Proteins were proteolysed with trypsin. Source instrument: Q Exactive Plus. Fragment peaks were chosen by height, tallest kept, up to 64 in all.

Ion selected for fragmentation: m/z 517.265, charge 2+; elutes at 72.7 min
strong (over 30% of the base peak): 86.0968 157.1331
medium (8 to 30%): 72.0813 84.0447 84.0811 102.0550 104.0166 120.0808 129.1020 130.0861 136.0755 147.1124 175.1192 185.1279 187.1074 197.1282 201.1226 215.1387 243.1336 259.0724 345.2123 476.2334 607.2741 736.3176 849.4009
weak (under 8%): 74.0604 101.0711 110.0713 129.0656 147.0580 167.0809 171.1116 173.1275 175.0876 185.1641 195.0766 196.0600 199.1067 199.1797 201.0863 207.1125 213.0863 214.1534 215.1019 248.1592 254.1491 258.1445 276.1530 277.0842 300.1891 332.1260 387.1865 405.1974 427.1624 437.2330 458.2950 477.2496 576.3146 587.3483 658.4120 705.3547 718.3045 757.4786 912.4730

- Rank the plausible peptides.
  ALLEMAEEK, very high

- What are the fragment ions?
  84.0447: imm(E-H2O) | 84.0811: imm(K-NH3) | 86.0968: imm(L/I) | 102.0550: imm(E) | 129.1020: y1-H2O | 130.0861: y1-NH3 | 147.1124: y1 | 157.1331: a2 | 185.1279: b2 | 201.0863: int. AE | 215.1387: int. LE-CO | 243.1336: int. LE | 258.1445: y2-H2O | 276.1530: y2 | 332.1260: int. EMA | 387.1865: y3-H2O | 405.1974: y3 | 476.2334: y4 | 607.2741: y5 | 718.3045: y6-H2O | 736.3176: y6 | 849.4009: y7

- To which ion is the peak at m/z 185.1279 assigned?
  m/z 185.1279 is b2: the first 2 residues (AL), charge 1+.